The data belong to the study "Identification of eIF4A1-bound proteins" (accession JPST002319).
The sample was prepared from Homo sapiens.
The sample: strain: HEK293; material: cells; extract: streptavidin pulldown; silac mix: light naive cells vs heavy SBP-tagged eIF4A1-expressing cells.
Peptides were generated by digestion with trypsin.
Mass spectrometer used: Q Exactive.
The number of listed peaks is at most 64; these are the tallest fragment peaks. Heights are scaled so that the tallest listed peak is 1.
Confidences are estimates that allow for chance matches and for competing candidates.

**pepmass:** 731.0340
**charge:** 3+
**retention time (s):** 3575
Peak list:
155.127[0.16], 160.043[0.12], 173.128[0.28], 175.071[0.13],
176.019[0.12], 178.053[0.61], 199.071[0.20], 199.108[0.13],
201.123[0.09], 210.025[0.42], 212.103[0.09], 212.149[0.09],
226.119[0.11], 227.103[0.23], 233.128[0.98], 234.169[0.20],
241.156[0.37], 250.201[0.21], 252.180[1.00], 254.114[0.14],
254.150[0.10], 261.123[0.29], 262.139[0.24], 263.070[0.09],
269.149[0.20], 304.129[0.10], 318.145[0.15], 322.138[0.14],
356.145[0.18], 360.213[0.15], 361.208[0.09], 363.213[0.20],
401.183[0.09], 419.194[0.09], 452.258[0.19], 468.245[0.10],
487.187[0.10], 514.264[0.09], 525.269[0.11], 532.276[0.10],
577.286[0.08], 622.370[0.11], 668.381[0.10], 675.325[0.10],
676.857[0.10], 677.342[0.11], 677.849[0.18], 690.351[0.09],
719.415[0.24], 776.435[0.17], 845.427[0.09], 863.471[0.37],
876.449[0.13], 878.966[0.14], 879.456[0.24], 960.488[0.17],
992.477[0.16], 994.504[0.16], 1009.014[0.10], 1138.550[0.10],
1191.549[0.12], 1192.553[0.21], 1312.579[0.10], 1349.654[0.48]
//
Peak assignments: 155.13 is y1 +K[Label:13C(6)15N(2)], 252.18 is y2 +P, 452.26 is y4 +AE, 622.37 is y6 +GL, 719.42 is y7 +P, 360.21 is y7++, 776.44 is y8 +G, 863.47 is y9 +S, 994.50 is y10 +M, 1349.65 is y13 +PEE, 675.33 is y13++, 878.97 is y17++, 960.49 is y18++ +Y, 1009.01 is y19++ +P, 175.07 is b2 +SS, 234.17 is y2-H2O, 363.21 is y3-H2O, 254.11 is b3-H2O, 212.10 is GPG internal, 304.13 is YGT-H2O internal, 318.15 is PYG internal, 322.14 is YGT internal, 356.15 is PEE internal, 419.19 is PYGT internal, 468.25 is PGLAE internal, 487.19 is PEEM internal, 532.28 is PYGTL internal, 668.38 is PYGTLK[Label:13C(6)15N(2)] internal
Sequences that fit:
  SSPYGTLK[Label:13C(6)15N(2)]PEEMSGPGLAEPK[Label:13C(6)15N(2)]: 99%
Mods: a heavy SILAC label on K8 and a heavy SILAC label on K21; Monoisotopic mass: 2190.0849 Da; Precursor mass error: -2.2 ppm; Share of listed intensity explained: 43%; Bond coverage: 12 of 20; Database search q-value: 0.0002; Protein: Protein PRRC2B (PRRC2B, Q5JSZ5); Protein positions: 1690-1710; Protein's organism: Homo sapiens; Precursor neutral mass: 2190.080 Da; Residues whose order the peaks leave open: G5-K8, P9-E11, G16-L17, A18-E19